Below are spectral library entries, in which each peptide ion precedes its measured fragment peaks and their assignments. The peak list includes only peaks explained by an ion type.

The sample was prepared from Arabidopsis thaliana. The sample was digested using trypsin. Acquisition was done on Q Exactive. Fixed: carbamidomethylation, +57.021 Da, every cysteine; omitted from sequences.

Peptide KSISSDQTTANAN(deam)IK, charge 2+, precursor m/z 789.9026
1450.708;15 y14
1433.672;5 y14-NH3
1363.659;10 y13
1319.605;37 b13
1302.602;6 b13-NH3
1250.590;51 y12
1163.547;16 y11
1076.516;12 y10
1019.504;10 b10
1001.486;5 b10-H2O
961.495;14 y9
944.467;9 y9-NH3
930.455;5 b9-H2O
833.441;19 y8
746.365;5 b7
732.387;21 y7
631.336;16 y6
618.310;23 b6
602.791;2 b12^2
560.307;24 y5
446.263;9 y4
398.240;9 b4-H2O
375.225;15 y3
372.152;3 internal-ANAN(deam)
329.218;14 b3
311.206;6 b3-H2O
301.112;9 internal-NAN(deam)
260.197;74 y2
216.135;15 b2
201.124;19 internal-SI
198.123;10 b2-H2O
186.087;14 internal-AN
173.128;20 internal-SI-CO
147.113;61 y1
130.086;24 y1-NH3
129.102;100 y1-H2O
Conf.: very high